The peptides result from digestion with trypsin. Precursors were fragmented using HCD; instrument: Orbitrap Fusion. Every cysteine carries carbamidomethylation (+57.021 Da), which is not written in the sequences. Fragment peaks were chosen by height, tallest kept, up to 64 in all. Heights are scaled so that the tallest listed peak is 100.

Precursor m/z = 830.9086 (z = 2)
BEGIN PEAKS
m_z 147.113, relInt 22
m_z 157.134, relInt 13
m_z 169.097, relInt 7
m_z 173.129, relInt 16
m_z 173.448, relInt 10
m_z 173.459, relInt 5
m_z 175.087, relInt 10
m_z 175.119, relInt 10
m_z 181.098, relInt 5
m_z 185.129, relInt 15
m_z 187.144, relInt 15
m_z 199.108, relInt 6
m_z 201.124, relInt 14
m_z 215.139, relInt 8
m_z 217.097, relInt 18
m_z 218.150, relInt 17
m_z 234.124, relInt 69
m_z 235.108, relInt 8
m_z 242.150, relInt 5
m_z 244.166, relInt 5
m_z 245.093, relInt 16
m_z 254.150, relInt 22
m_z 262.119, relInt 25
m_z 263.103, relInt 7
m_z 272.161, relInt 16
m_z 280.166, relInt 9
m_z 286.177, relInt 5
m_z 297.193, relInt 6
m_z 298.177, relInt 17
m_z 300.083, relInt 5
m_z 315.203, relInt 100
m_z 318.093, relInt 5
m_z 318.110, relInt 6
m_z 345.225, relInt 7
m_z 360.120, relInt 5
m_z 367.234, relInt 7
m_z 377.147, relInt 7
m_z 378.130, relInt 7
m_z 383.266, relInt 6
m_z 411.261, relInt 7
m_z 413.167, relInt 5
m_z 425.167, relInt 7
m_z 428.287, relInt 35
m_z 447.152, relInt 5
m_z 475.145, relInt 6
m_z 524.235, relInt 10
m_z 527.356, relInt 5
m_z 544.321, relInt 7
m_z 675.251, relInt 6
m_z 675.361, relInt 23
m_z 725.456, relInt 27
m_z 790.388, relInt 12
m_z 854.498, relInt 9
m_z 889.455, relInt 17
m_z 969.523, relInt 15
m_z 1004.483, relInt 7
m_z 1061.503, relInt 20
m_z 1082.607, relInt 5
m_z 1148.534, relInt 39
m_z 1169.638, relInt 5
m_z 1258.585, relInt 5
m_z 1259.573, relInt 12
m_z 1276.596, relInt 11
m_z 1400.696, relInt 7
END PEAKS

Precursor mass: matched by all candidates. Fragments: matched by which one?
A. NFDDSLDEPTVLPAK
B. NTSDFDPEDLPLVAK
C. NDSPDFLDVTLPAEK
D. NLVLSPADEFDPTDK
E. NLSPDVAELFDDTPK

Answer: A

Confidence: 99%
Explained peaks:
- y3, 315.203
- a2, 234.124
- y4, 428.287
- y7, 725.456
- b2, 262.119
- y1, 147.113
- y3-NH3, 298.177
- y2, 218.150
- b2-NH3, 245.093
- y9, 969.523
- y2-NH3, 201.124
- y8, 854.498
- int FD-CO, 235.108
- int PA, 169.097
- int FD, 263.103
- int FDD, 378.130
- b3, 377.147
- y4-NH3, 411.261
- b4-NH3, 475.145
- y3-H2O, 297.193
- int PT, 199.108
- int DDS-H2O, 300.083
- y5, 527.356
- b3-NH3, 360.120
- y11, 1169.638
- y10, 1082.607
- int PT-H2O, 181.098
- int DDS, 318.093
Another precursor seems to contribute: ALSLQSGDVDMAQGIR, 2+, precursor 830.92. Ions: y1 175.119, b2 185.129, b3 272.161, y3 345.225, y5 544.321, y6 675.361, y7 790.388, y8 889.455, y9 1004.483, y10 1061.503, y11 1148.534, y12 1276.596